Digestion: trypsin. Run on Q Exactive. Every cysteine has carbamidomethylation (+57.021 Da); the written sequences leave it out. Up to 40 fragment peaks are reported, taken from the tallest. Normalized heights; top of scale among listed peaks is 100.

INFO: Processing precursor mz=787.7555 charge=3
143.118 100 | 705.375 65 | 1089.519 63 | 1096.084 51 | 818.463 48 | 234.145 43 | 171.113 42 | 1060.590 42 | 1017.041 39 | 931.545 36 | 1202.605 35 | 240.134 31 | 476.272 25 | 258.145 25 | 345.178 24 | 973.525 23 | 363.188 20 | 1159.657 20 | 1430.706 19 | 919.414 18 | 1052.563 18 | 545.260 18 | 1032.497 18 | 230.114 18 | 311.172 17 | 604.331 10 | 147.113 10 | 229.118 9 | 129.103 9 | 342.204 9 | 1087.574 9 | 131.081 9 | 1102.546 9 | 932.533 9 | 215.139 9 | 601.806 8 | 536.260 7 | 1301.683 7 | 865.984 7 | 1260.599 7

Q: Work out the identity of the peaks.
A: [(147.11, "y1 +K"), (234.15, "y2 +S"), (363.19, "y3 +E"), (476.27, "y4 +L"), (604.33, "y5 +Q"), (705.38, "y6 +T"), (818.46, "y7 +I"), (931.55, "y8 +L"), (1060.59, "y9 +E"), (1159.66, "y10 +V"), (973.53, "y17 2+"), (1017.04, "y18 2+ +S"), (1052.56, "y19 2+ +A"), (1096.08, "y20 2+ +S"), (171.11, "b2 +GL"), (258.15, "b3 +S"), (1089.52, "b11"), (545.26, "b11 2+"), (1202.61, "b12 +I"), (601.81, "b12 2+"), (1301.68, "b13 +V"), (1430.71, "b14 +E"), (129.10, "y1-H2O"), (345.18, "y3-H2O"), (1087.57, "y20-NH3 2+"), (240.13, "b3-H2O"), (311.17, "b4-H2O"), (536.26, "b11-H2O 2+"), (143.12, "a2"), (215.14, "internal-IT"), (229.12, "internal-VE"), (230.11, "internal-TQ"), (342.20, "internal-EIV")]

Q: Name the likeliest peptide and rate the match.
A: GLSASSETRAEIVELITQLESK
Match confidence: very high
Alternatives: none

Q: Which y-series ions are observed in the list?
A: y1, y2, y3, y4, y5, y6, y7, y8, y9, y10, y17, y18, y19 and y20.

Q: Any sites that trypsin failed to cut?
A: After R9; 1 in total.

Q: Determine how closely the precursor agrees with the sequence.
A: The mass error is +0.5 ppm, as the calculated m/z is 787.7551.

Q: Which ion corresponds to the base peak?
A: The identity of the m/z 143.118 peak is a2: the first 2 residues (GL), charge 1+, minus CO.